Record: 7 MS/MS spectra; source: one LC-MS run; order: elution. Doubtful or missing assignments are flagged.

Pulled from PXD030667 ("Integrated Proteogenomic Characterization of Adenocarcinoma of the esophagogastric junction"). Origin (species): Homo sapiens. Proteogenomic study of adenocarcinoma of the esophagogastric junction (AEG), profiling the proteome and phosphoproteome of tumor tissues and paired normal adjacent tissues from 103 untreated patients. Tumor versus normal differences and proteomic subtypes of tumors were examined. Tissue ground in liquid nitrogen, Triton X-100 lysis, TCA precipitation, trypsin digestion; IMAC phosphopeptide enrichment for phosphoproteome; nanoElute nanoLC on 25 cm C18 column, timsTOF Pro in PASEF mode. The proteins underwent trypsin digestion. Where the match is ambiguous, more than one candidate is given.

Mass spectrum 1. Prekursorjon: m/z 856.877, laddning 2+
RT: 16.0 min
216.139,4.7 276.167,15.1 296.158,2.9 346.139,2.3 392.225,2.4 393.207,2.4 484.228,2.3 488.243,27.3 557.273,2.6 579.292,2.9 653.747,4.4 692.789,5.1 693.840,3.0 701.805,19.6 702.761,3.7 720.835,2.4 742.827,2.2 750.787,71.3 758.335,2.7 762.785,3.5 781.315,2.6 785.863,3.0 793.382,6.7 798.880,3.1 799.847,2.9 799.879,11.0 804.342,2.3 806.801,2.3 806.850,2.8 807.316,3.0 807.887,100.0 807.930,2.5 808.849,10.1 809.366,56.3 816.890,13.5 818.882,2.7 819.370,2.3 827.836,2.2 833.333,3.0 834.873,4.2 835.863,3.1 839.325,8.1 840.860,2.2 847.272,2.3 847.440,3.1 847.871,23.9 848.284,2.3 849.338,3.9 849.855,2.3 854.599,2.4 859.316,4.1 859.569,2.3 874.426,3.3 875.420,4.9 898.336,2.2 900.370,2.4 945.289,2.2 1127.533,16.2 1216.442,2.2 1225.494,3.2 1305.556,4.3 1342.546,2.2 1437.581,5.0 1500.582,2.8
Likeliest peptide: TEVSETARPSS(+79.97)PDTR - 0.85
Bonds covered: 3 of 14; Protein match: Zinc finger BED domain-containing protein 4 (ZBED4, O75132); Residues: 614-628
Peak identities: p-H3PO4 2+ at 807.887, y4 at 488.243, p-H2O 2+ at 847.871, b11-H3PO4 at 1127.533, y2 at 276.167, y7 at 839.325, b13 at 1437.581, b12-NH3 at 1305.556, b8 at 874.426, b11 at 1225.494, y5-H3PO4 at 557.273, b14-H3PO4 2+ at 720.835

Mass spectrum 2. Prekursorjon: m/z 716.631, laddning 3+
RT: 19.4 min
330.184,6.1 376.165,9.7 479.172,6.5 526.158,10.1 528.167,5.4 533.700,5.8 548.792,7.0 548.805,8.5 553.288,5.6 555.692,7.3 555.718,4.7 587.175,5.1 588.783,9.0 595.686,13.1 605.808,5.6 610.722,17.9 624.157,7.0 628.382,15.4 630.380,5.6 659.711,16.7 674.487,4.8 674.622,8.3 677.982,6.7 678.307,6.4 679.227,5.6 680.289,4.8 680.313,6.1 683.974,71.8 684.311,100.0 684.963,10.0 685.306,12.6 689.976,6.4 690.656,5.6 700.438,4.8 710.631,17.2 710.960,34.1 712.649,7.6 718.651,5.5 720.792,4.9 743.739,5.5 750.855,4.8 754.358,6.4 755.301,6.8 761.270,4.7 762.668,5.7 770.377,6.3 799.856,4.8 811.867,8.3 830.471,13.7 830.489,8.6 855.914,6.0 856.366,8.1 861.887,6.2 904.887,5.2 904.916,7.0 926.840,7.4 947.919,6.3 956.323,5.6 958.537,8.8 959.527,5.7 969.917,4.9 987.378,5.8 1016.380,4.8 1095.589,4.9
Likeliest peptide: RS(+79.97)SDDC(+57.02)HDHQTTPSLGVR - 0.55; RSS(+79.97)DDC(+57.02)HDHQTTPSLGVR - 0.35
Protein match: Protein FAM135A (FAM135A, Q9P2D6); Residues: 638-655
Peak identities (first sequence): p-H3PO4 3+ iso1 at 684.311, p-H3PO4 3+ at 683.974, p-NH3 3+ at 710.960, b10-H3PO4 2+ at 610.722, p-H2O 3+ at 710.631, b10 2+ at 659.711, y6 at 628.382, y8 at 830.471, b9 2+ at 595.686, b4 at 526.158, y9 at 958.537, y14 2+ at 811.867, b5-NH3 at 624.157, y13 2+ at 754.358, b17 2+ at 987.378, y11 2+ at 605.808, b9-NH3 2+ at 587.175, y10 at 1095.589

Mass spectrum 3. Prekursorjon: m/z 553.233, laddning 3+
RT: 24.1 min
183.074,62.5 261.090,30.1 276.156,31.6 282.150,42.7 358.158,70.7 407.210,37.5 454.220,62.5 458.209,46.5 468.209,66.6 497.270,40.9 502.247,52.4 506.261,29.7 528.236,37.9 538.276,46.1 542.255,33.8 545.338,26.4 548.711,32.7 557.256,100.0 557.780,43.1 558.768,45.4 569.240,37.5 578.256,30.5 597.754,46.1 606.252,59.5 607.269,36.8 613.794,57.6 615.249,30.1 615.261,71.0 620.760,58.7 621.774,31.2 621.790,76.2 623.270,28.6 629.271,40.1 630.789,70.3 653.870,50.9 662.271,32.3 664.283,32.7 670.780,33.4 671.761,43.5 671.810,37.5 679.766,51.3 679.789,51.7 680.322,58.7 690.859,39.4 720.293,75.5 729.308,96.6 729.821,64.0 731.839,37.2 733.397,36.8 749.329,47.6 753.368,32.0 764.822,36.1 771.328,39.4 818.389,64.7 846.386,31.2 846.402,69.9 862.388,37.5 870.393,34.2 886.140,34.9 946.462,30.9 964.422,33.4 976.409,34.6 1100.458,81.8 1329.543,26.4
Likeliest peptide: EAVEEPSS(+79.97)KDVMEK - 0.75; EAVEEPS(+79.97)SKDVMEK - 0.25
Protein match: Chromogranin-A (CHGA, P10645); Residues: 119-132
Peak identities (first sequence): y12 2+ at 729.308, y9 at 1100.458, y12-H2O 2+ at 720.293, y10 2+ at 615.261, int VEE at 358.158, y11-H3PO4 2+ at 630.789, y7-H3PO4 at 818.389, b2-H2O at 183.074, y10-H2O 2+ at 606.252, y12-H3PO4 2+ at 680.322, y11 2+ at 679.789, b3-H2O at 282.150, y13 2+ at 764.822, y11-H2O 2+ at 670.780, y2 at 276.156, y4 at 506.261

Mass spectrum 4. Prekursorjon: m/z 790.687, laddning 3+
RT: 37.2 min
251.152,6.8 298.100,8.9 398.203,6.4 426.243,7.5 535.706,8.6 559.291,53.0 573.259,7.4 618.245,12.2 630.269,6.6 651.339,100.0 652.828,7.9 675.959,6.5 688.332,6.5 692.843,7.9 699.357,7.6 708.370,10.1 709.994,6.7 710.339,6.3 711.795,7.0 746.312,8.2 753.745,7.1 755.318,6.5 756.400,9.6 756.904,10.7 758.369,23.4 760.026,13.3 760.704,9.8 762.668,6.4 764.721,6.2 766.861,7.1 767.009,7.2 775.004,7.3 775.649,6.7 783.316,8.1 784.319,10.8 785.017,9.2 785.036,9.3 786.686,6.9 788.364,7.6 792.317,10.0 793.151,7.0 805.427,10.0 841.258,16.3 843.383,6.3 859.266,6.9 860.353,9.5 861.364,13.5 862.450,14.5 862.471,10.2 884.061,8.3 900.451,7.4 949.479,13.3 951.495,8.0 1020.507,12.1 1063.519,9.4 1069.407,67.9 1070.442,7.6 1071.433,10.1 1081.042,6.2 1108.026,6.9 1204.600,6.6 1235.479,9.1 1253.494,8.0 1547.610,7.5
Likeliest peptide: SRS(+79.97)PS(+79.97)PSPLPSPASGPGPGAPGPR - 0.55; SRSPS(+79.97)PS(+79.97)PLPSPASGPGPGAPGPR - 0.10; S(+79.97)RSPS(+79.97)PSPLPSPASGPGPGAPGPR - 0.10; SRS(+79.97)PSPS(+79.97)PLPSPASGPGPGAPGPR - 0.05
Peak identities (first sequence): y15 2+ at 651.339, b9 at 1069.407, y13 2+ at 559.291, b7-H2O at 841.258, y10 at 862.450, y11 at 949.479, b11-H2O 2+ at 618.245, y12 at 1020.507, y17 2+ iso1 at 756.904, y8 at 708.370, y9 at 805.427, y17 2+ at 756.400, b17 2+ at 860.353, p-NH3 3+ at 785.017, b11-H2O at 1235.479, b14-NH3 2+ at 746.312, b15 2+ at 783.316, b11 at 1253.494, y16-NH3 2+ at 699.357, y4 at 426.243, b15-H2O at 1547.610, b7 at 859.266, y14 at 1204.600

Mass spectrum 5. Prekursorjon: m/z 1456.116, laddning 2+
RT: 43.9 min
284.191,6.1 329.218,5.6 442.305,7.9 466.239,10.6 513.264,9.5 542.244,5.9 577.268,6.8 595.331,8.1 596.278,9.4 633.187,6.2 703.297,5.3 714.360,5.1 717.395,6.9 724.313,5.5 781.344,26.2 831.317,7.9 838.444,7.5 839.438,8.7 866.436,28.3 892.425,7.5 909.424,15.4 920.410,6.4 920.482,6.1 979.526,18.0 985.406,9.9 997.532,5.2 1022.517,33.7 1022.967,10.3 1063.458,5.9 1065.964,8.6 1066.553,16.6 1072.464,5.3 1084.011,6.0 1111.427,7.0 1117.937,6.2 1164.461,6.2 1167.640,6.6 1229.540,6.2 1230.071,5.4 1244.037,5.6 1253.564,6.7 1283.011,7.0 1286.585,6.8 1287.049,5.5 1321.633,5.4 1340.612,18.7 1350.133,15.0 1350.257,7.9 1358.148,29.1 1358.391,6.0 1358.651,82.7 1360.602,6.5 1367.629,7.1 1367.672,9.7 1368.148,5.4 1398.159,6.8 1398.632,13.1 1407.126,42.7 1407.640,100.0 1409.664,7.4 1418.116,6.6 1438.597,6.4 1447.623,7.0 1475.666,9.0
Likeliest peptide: GSVILDSGHLSTASS(+79.97)S(+79.97)DDLKGEEGSFR - 0.20; GSVILDSGHLSTAS(+79.97)SS(+79.97)DDLKGEEGSFR - 0.15; GSVILDSGHLST(+79.97)ASSS(+79.97)DDLKGEEGSFR - 0.15; GSVILDSGHLSTAS(+79.97)S(+79.97)SDDLKGEEGSFR - 0.10
Peak identities (first sequence): p-H3PO4 2+ iso1 at 1407.640, p-H3PO4 2+ at 1407.126, y9 at 1022.517, b9 at 866.436, y7 at 781.344, b10 at 979.526, b11 at 1066.553, y4 at 466.239, b20 2+ at 1065.964, a9 at 838.444, y8-NH3 at 892.425, y20-H2O 2+ at 1111.427, p-NH3 2+ at 1447.623, y5-H2O at 577.268, y6 at 724.313

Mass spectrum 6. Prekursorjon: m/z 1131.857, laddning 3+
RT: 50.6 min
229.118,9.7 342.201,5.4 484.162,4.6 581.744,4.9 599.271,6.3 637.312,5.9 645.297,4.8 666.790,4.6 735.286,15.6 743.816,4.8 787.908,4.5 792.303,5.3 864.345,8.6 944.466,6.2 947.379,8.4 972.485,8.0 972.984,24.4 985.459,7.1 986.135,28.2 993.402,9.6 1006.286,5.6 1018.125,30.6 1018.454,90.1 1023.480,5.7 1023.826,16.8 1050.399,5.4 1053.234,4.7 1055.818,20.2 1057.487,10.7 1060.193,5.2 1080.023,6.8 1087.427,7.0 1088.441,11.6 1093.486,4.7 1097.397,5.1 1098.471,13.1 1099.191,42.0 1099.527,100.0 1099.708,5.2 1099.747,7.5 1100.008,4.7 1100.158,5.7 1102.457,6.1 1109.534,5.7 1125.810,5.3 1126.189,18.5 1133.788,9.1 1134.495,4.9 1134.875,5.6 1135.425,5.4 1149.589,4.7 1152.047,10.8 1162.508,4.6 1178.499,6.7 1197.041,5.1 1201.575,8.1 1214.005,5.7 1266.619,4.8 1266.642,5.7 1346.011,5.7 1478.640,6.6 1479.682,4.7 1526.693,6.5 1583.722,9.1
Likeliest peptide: VELPS(+79.97)EEQVSGSQGPSEEKPAPLATEVFDEK - 0.85
Bonds covered: 10 of 30; Protein match: A-kinase anchor protein 12 (AKAP12, Q02952); Residues: 377-407
Peak identities: y21-H2O 2+ at 1099.527, y28 3+ iso1 at 1018.454, p-H3PO4 3+ at 1099.191, y28 3+ at 1018.125, y29 3+ at 1055.818, p-NH3 3+ at 1126.189, b6 at 735.286, y22 2+ at 1152.047, b2 at 229.118, b7 at 864.345, y23 2+ at 1201.575, y18 2+ at 972.485, y20 2+ at 1080.023, b10 at 1178.499, y28 2+ at 1526.693, y5 at 637.312, b3 at 342.201, y21-NH3 2+ at 1100.008

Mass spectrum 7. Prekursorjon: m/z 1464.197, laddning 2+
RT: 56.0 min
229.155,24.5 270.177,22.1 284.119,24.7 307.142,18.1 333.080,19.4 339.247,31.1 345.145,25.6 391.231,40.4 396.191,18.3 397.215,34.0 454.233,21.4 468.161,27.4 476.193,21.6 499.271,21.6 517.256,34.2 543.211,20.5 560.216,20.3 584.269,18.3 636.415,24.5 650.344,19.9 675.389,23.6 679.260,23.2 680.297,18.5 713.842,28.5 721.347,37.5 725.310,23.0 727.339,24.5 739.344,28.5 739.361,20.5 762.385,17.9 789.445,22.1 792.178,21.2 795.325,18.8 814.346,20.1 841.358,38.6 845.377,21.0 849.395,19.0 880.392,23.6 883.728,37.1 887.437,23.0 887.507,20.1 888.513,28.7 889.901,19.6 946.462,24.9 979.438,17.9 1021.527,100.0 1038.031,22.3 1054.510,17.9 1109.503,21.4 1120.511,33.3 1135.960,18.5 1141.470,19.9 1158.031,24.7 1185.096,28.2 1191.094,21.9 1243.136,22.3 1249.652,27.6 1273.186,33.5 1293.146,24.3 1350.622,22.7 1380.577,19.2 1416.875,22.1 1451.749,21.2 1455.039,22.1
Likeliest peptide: DSAAPSPIPGADNLSADPVVS(+79.97)PPTSIPFK - 0.55
Peak identities: y3 at 391.231, b8-H2O at 721.347, b4 at 345.145, b11-H2O at 946.462, y25-H3PO4 2+ at 1243.136, y7 at 789.445, y23-H2O 2+ at 1191.094, b8 at 739.361